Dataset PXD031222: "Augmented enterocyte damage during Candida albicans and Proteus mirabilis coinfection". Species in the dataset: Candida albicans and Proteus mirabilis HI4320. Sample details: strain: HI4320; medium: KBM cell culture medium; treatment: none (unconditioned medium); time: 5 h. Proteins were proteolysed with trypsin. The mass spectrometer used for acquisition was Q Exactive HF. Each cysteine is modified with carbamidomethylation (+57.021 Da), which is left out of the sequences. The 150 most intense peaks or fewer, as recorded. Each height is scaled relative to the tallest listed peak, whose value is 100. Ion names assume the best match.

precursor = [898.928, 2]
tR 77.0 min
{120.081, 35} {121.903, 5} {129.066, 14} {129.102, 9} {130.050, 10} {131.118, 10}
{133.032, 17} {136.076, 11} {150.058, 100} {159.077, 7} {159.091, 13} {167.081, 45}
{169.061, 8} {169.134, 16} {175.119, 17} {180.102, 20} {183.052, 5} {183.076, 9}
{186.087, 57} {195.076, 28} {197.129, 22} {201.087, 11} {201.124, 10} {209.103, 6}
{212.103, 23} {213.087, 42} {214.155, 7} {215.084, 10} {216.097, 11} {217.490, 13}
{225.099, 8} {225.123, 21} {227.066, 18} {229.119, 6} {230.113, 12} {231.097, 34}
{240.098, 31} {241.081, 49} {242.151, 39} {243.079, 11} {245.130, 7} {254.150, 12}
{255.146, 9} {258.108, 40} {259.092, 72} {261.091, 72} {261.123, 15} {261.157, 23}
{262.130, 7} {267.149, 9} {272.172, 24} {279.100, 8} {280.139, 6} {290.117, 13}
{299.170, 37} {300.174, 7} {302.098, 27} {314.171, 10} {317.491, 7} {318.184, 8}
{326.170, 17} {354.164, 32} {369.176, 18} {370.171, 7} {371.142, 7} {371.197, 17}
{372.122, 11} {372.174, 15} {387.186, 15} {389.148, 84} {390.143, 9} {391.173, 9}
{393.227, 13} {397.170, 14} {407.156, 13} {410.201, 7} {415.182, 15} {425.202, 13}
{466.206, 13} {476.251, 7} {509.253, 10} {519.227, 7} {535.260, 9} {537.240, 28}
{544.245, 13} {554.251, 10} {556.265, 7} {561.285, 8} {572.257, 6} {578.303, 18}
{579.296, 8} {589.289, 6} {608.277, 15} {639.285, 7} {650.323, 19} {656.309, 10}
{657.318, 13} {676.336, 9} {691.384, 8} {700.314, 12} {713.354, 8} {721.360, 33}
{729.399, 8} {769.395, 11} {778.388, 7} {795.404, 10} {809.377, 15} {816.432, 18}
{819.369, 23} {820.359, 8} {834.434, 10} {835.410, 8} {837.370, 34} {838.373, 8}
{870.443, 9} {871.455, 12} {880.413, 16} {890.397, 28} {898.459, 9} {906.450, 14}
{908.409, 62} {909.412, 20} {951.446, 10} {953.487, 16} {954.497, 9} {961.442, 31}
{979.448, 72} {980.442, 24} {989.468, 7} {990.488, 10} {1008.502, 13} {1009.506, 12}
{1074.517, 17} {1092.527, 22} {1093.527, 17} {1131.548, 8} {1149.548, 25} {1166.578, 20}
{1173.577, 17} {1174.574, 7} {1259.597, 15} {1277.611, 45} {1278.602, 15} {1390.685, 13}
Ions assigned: y1 +M 150.058, y2 +E 279.100, y3 +Q 407.156, b2 +EE 259.092, b3 +I 372.174, b5 +AE 572.257, b6 +Q 700.314, b7 +H 837.370, b8 +A 908.409, b9 +A 979.448, b10 +L 1092.527, b11 +G 1149.548, b12 +Q 1277.611, b13 +I 1390.685, y2-H2O 261.091, y3-H2O 389.148, b2-H2O 241.081, b3-H2O 354.164, b4-H2O 425.202, b5-H2O 554.251, b7-H2O 819.369, b9-H2O 961.442, b10-H2O 1074.517, b11-H2O 1131.548, b12-H2O 1259.597, a2 231.097, a7 809.377, a8 880.413, a9 951.446, internal AE-H2O 183.076, internal GQ 186.087, internal AE 201.087, internal HA 209.103, internal QI-CO 214.155, internal EQ-CO 230.113, internal EQ-H2O 240.098, internal QI 242.151, internal EQ 258.108, internal HAA 280.139, internal LGQ 299.170, internal EIA 314.171, internal AEQH 466.206, internal LGQ 13C 300.174, b7 13C 838.373, b8 13C 909.412, b10 13C 1093.527
Peptide candidates:
* EEIAEQHAALGQIQEM	0.99
Modifications: none
Monoisotopic mass: 1795.8411 Da
Explained intensity: 49%
From protein: Formate acetyltransferase (pflB, B4EV98)
Protein positions: 222-237
Organism: Proteus mirabilis